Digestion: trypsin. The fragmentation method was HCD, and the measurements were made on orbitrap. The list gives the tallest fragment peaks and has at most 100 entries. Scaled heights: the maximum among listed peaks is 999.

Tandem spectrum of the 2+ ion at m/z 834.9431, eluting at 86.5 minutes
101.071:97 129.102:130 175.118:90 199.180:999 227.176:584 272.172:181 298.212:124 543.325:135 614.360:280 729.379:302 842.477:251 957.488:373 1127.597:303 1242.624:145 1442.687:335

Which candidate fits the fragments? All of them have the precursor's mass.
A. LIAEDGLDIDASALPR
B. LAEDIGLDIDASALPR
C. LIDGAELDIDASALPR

A, sequence LIAEDGLDIDASALPR. Matches (b and y ions) = 12 for A, 8 for B and 9 for C.

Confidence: 99%
Matched peaks: 175.118 = y1, 272.172 = y2, 543.325 = y5, 614.360 = y6, 729.379 = y7, 842.477 = y8, 957.488 = y9, 1127.597 = y11, 1242.624 = y12, 1442.687 = y14, 227.176 = b2, 298.212 = b3, 199.180 = a2